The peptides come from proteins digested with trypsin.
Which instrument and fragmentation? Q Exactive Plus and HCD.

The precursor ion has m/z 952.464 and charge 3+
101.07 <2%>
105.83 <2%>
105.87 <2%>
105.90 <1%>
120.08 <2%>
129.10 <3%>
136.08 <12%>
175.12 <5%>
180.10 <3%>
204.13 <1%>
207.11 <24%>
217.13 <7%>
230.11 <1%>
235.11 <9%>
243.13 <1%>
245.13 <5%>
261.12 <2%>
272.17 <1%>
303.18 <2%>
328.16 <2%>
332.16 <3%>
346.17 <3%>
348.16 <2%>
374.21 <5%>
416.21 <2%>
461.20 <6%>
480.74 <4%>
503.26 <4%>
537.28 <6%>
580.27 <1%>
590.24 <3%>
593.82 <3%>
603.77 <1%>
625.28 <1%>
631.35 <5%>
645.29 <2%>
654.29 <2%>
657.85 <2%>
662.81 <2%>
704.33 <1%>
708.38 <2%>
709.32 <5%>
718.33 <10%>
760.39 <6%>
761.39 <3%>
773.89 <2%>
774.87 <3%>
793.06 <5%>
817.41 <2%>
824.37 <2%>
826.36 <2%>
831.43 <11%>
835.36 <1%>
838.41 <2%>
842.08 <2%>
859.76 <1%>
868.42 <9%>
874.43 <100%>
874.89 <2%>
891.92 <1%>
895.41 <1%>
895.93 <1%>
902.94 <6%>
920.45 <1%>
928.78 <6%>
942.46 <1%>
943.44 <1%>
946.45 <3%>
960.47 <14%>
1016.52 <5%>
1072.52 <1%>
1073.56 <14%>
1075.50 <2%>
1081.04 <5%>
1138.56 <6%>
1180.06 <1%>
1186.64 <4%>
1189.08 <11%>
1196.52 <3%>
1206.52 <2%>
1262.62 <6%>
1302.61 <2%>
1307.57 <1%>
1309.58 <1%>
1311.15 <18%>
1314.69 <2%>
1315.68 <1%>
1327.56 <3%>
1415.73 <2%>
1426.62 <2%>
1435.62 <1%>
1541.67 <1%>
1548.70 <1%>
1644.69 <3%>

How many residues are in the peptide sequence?
Number of residues: 24.

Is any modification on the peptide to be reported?
No, nothing to report.

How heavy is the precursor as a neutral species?
2854.370 Da = 3 × (m/z − 1.00728).

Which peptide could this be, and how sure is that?
AYPFTDEKVEEMTQILEAEKEAQR (confidence 99%)

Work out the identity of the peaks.
y1 +R 175.12; y2 +Q 303.18; y3 +A 374.21; y4 +E 503.26; y5 +K 631.35; y6 +E 760.39; y7 +A 831.43; y7^2 416.21; y8 +E 960.47; y8^2 480.74; y9 +L 1073.56; y9^2 537.28; y10 +I 1186.64; y10^2 593.82; y11 +Q 1314.69; y11^2 657.85; y12 +T 1415.73; y12^2 708.38; y13^2 +M 773.89; y14^2 +E 838.41; y15^2 +E 902.94; y17^2 +KV 1016.52; y18^2 +E 1081.04; y19^2 +D 1138.56; y20^2 +T 1189.08; y21^2 +F 1262.62; y21^3 842.08; y22^2 +P 1311.15; y22^3 874.43; y23^3 +Y 928.78; b2 +AY 235.11; b3 +P 332.16; b5 +FT 580.27; b11 1309.58; b13 +MT 1541.67; b14^2 +Q 835.36; b15^2 +I 891.92; y8-H2O 942.46; y8-NH3 943.44; y18-NH3^2 1072.52; y20-H2O^2 1180.06; y22-NH3^2 1302.61; b14-H2O^2 826.36; a2 207.11; parent-H2O^3 946.45; internal PF-CO 217.13; internal TQ 230.11; internal LE 243.13; internal PF 245.13; internal YP 261.12; internal PFT-H2O 328.16; internal PFT 346.17; internal PFTD 461.20; internal PFTDE 590.24; imm. Q 101.07; imm. F 120.08; imm. Y 136.08